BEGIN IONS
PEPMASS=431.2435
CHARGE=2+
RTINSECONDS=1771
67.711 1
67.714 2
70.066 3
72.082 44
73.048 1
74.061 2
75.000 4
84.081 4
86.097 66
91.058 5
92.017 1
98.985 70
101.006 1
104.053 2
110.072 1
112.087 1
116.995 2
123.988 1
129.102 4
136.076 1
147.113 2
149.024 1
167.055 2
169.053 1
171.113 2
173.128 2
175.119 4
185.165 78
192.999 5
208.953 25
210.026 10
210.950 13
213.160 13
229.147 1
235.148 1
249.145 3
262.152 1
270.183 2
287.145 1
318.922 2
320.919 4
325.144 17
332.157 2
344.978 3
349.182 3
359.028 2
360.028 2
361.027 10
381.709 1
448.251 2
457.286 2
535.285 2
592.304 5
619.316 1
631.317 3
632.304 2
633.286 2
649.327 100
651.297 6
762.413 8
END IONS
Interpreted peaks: 175.119 [y1] | 262.152 [y2] | 349.182 [y3] | 448.251 [y4] | 535.285 [y5] | 592.304 [y6] | 649.327 [y7] | 762.413 [y8] | 381.709 [y8++] | 213.160 [b2] | 270.183 [b3] | 332.157 [y3-NH3] | 631.317 [y7-H2O] | 632.304 [y7-NH3] | 185.165 [a2] | 171.113 [internal-IG] | 72.082 [V immonium] | 86.097 [L/I immonium] | 112.087 [R-NH3 immonium]
Suggested sequence: VIGGSVSSR
Confidence: firm, 99%
Close rivals: none close
Modified residues: none | Elemental formula: C35H64N12O13 | Mass error: +1.0 ppm | Intensity explained: 60% | Cleavages seen: 8 of 8 | Measured neutral mass: 860.472 Da | Order taken from the database: none

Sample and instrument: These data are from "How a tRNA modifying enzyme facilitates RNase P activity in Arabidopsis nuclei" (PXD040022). Sample organism: Nicotiana benthamiana. The sample: material: leaves; extract: immunoprecipitation. The peptides come from proteins digested with trypsin. Instrument: Q Exactive.